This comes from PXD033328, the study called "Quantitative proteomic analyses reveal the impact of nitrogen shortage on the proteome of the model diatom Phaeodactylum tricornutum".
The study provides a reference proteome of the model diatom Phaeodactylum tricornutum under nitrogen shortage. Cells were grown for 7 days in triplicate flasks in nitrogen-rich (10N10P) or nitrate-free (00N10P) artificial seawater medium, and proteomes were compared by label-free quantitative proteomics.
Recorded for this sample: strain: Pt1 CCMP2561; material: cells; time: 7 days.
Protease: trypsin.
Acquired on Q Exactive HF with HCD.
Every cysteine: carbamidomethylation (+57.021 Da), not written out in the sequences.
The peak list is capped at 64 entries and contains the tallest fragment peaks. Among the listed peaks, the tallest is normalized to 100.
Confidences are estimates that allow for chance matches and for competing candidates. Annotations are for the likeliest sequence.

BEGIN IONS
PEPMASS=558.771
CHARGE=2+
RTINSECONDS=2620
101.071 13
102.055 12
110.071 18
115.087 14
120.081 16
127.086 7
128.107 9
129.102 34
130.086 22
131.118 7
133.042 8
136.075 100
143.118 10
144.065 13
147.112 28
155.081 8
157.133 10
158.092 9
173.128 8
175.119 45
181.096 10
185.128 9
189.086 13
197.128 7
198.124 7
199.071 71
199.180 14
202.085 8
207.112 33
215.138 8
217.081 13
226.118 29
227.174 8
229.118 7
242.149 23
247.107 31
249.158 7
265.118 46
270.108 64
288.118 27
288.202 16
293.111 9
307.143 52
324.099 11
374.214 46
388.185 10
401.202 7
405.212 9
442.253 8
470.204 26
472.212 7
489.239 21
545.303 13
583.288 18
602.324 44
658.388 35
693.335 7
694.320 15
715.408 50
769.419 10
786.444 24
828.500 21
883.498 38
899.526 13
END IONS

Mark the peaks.
101.071 → imm(Q)
102.055 → a1
129.102 → y1-H2O
130.086 → y1-NH3
133.042 → imm(C(cam))
136.075 → imm(Y)
147.112 → y1
265.118 → a2
293.111 → b2
307.143 → y2
388.185 → b3-H2O
405.212 → int. YLQ
470.204 → y3
583.288 → y4
694.320 → y5-NH3

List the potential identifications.
#1 EYLQLYCK (99%)
Apparently also in the isolation window: DTALLIDAQR [z=2] - y1 175.119, b2 217.081, b3 288.118, y3 374.214, b4 401.202, y4 489.239, y5 602.324, y6 715.408, y8 899.526